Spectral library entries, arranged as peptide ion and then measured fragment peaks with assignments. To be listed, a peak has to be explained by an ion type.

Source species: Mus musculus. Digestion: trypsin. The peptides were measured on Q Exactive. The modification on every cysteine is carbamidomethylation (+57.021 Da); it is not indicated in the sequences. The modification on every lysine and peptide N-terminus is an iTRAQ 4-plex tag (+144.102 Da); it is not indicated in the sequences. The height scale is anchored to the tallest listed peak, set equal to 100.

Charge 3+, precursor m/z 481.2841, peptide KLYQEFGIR
pk 1025.543 16 <y8>
pk 912.458 27 <y7>
pk 749.392 47 <y6>
pk 732.368 31 <y6-NH3>
pk 621.335 44 <y5>
pk 492.292 61 <y4>
pk 475.781 23 <b5(2+)>
pk 475.610 17 <precursor-NH3(3+)>
pk 475.271 11 <y4-NH3>
pk 417.306 11 <b1>
pk 411.260 36 <b4(2+)>
pk 347.230 24 <b3(2+)>
pk 345.224 32 <y3>
pk 328.198 11 <y3-NH3>
pk 271.177 11 <y2-NH3>
pk 265.698 27 <b2(2+)>
pk 209.156 55 <b1(2+)>
pk 175.119 78 <y1>
pk 158.092 24 <y1-NH3>
pk 145.109 52 <cleaved tag>
pk 136.076 100 <immonium Y>
pk 120.081 87 <immonium F>
pk 102.055 11 <immonium E>
pk 101.071 12 <immonium Q>
Certainty: almost certain

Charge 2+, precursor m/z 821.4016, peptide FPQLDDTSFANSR
pk 1350.630 50 <y12>
pk 1333.621 6 <y12-H2O 13C>
pk 1332.617 4 <y12-H2O>
pk 1253.573 5 <y11>
pk 1236.556 8 <y11-NH3>
pk 1125.519 15 <y10>
pk 1012.430 20 <y9>
pk 897.407 37 <y8>
pk 880.386 6 <y8-NH3>
pk 782.380 58 <y7>
pk 681.332 9 <y6>
pk 594.297 7 <y5>
pk 577.270 6 <y5-NH3>
pk 569.255 8 <internal PQLDD>
pk 517.287 11 <b3>
pk 454.230 8 <internal PQLD>
pk 447.230 8 <y4>
pk 359.167 6 <y3-NH3>
pk 339.202 6 <internal PQL>
pk 292.178 19 <b1>
pk 264.183 15 <a1>
pk 262.151 100 <y2>
pk 245.124 11 <y2-NH3>
pk 226.118 33 <internal PQ>
pk 198.123 7 <internal PQ-CO>
pk 175.119 53 <y1>
pk 158.092 16 <y1-NH3>
pk 157.108 6 <y1-H2O>
pk 145.108 55 <cleaved tag>
pk 120.081 14 <immonium F>
pk 112.087 6 <immonium R-NH3>
Certainty: almost certain